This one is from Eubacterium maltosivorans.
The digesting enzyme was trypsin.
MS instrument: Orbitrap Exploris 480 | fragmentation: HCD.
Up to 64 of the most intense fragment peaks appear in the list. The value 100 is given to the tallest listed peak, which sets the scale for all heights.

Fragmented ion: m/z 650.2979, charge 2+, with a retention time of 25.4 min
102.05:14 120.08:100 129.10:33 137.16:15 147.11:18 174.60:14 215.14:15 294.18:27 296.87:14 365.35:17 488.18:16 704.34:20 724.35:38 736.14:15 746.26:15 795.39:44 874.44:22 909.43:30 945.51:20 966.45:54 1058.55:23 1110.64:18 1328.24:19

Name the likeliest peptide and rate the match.
EGFGNADDSIFK
Match probability: 0.99
Alternative assignments: nothing close

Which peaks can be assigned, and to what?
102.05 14 a1
120.08 100 Imm-F
129.10 33 y1-H2O
137.16 15 unknown
147.11 18 y1
174.60 14 unknown
215.14 15 unknown
294.18 27 y2
296.87 14 unknown
365.35 17 unknown
488.18 16 b5-NH3
704.34 20 unknown
724.35 38 y6
736.14 15 unknown
746.26 15 unknown
795.39 44 y7
874.44 22 unknown
909.43 30 y8
945.51 20 unknown
966.45 54 y9
1058.55 23 unknown
1110.64 18 unknown
1328.24 19 unknown

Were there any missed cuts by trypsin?
Zero.